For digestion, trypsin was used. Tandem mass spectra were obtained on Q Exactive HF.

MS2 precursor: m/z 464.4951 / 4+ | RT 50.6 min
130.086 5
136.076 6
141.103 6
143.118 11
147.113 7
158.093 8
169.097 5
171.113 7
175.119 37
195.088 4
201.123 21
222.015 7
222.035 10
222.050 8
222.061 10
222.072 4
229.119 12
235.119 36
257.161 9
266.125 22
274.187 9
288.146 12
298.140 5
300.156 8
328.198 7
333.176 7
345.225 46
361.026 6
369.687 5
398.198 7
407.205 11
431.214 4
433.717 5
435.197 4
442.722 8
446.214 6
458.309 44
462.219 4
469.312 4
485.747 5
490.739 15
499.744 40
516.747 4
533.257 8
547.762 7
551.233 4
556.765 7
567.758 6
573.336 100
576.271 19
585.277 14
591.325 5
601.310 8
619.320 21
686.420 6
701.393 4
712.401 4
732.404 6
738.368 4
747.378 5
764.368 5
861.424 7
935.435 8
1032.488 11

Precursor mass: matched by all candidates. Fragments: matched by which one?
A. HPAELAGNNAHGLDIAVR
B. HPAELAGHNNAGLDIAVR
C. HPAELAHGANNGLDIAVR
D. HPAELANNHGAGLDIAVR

C. How many b and y ions match? 11 for A, 12 for B, 14 for C and 11 for D.

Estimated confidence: confident, 99%
Peak labels: 141.103 int PA-CO, 143.118 int GL-CO, 158.093 y1-NH3, 169.097 int PA, 171.113 int GL, 175.119 y1, 195.088 int HG, 201.123 int LD-CO, 229.119 int LD, 235.119 b2, 257.161 y2-NH3, 266.125 int AHG, 274.187 y2, 288.146 b3-H2O, 298.140 int PAE, 300.156 int DIA, 328.198 y3-NH3, 345.225 y3, 369.687 b7-H2O^2, 398.198 b8-H2O^2, 407.205 b8^2, 433.717 b9-H2O^2, 435.197 b4, 442.722 b9^2, 458.309 y4, 490.739 b10-H2O^2, 499.744 b10^2, 547.762 b11-H2O^2, 556.765 b11^2, 573.336 y5, 576.271 b12-H2O^2, 585.277 b12^2, 591.325 a6, 601.310 b6-H2O, 619.320 b6, 686.420 y6, 738.368 b7-H2O